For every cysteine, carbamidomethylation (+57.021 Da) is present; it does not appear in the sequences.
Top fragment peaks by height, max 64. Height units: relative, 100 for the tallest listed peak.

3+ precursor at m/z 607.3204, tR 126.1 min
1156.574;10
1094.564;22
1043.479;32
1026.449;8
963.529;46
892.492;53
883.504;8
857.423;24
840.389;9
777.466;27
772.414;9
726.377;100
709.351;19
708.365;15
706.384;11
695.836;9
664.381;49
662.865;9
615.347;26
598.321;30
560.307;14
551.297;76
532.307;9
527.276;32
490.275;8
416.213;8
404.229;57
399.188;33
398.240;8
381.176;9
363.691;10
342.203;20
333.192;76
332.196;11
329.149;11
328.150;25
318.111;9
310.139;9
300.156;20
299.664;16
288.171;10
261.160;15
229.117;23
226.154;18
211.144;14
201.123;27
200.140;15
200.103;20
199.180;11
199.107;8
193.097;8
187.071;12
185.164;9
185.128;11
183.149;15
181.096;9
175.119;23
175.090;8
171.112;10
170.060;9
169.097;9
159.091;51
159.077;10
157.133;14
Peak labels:
y2 +WK 333.192
y3 +A 404.229
y4 +F 551.297
y5 +L 664.381
y6 +L 777.466
y7 +D 892.492
y8 +A 963.529
y9 +M 1094.564
b2 +KA 200.140
b4 +PT 398.240
b5 +E 527.276
b6 +A 598.321
b6++ 299.664
b7 +Q 726.377
b7++ 363.691
b8 +M 857.423
b10 +AD 1043.479
b11 +L 1156.574
b7-H2O 708.365
b7-NH3 709.351
b8-NH3 840.389
b10-NH3 1026.449
int. AD-CO 159.077
int. AP 169.097
int. PT-CO 171.112
int. PT-H2O 181.096
int. AD 187.071
int. PT 199.107
int. AQ 200.103
int. DL-CO 201.123
int. DL 229.117
int. LF 261.160
int. ADL 300.156
int. PTE-H2O 310.139
int. MAD 318.111
int. PTE 328.150
int. LFA 332.196
int. DLL 342.203
int. APTE 399.188
imm. W 159.091
Best match: KAPTEAQMADLLFAWK, probability 99%
Mods: none | Bonds covered: 12 of 15 | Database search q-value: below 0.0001 | Protein match: Bifunctional purine biosynthesis protein PurH (purH, Q5LN38) | Protein positions: 400-415 | Protein's organism: Ruegeria pomeroyi | Neutral mass: 1818.939 Da

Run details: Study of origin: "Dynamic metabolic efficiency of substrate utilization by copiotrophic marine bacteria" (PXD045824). The study's record names Alteromonas macleodii and Ruegeria pomeroyi DSS-3. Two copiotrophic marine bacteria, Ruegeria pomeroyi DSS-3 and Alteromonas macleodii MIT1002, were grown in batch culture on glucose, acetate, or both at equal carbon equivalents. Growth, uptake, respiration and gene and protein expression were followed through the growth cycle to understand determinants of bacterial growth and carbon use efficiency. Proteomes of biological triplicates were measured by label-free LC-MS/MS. Conditions of this sample: strain: DSS-3; material: cells; medium: glucose + acetate. Cleaved with trypsin. Measurements were performed with Orbitrap Fusion as the instrument.